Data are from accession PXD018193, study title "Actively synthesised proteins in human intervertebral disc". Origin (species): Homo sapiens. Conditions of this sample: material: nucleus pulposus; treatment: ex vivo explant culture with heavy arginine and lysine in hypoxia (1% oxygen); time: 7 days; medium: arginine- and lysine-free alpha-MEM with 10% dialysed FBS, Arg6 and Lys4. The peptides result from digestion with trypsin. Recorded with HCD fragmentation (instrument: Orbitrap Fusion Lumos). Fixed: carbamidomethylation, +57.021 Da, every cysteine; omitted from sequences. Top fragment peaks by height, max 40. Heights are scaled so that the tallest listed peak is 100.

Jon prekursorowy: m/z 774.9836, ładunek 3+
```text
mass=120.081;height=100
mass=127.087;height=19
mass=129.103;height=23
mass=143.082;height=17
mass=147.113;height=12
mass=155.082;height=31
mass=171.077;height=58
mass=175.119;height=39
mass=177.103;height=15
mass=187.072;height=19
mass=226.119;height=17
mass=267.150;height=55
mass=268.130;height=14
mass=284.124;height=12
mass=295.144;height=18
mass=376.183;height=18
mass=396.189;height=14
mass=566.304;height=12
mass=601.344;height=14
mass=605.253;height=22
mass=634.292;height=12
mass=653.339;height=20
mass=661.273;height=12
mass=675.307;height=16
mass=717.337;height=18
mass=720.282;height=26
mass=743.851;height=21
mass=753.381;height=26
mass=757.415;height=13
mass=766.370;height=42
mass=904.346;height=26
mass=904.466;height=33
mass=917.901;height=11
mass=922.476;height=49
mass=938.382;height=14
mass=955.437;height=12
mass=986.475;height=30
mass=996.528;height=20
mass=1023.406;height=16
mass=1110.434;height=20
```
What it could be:
- FFTSHNGM[Oxidation]QFSTW[Oxidation]DNDNDK	0.75
- other	0.25
Measured neutral mass: 2321.929 Da
Ions assigned: 147.113 y1; 376.183 y3; 605.253 y5; 720.282 y6; 1023.406 y8; 1110.434 y9; 295.144 b2; 396.189 b3; 938.382 b8; 129.103 y1-H2O; 904.346 y7-H2O; 267.150 a2; 120.081 F immonium